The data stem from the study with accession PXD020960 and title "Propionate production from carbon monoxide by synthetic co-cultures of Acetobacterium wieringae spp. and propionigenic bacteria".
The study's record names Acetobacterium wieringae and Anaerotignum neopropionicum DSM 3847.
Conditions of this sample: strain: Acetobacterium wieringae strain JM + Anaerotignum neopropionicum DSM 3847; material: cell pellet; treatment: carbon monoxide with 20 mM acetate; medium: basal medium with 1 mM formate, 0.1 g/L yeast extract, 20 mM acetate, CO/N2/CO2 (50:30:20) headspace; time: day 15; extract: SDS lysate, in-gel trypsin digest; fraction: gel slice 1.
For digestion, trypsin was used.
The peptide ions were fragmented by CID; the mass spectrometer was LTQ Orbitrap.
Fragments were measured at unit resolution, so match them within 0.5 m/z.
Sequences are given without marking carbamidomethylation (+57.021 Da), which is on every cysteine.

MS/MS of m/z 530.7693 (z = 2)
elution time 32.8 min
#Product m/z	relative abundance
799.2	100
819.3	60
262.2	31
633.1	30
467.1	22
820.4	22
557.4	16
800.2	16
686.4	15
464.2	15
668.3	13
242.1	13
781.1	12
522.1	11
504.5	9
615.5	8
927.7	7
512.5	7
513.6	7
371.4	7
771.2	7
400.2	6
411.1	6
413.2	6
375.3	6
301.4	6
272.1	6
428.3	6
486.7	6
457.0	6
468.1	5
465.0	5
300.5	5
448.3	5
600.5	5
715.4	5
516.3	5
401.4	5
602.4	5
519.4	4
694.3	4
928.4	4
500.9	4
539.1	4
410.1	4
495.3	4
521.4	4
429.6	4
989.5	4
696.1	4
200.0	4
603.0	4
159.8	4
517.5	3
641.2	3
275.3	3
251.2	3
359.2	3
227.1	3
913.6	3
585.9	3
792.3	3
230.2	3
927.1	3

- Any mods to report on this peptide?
  The answer is no.

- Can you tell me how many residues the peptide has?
  9 amino acid residues.

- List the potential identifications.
  AGIWEEIKD, probability 99%

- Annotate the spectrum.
  242.1 is b3, 262.2 is y2, 375.3 is y3, 428.3 is b4, 467.1 is y7(2+), 504.5 is y4, 522.1 is precursor-18(2+), 557.4 is b5, 633.1 is y5, 668.3 is b6-18, 686.4 is b6, 799.2 is b7, 800.2 is b7 13C, 819.3 is y6, 820.4 is y6 13C, 927.7 is b8, 989.5 is y8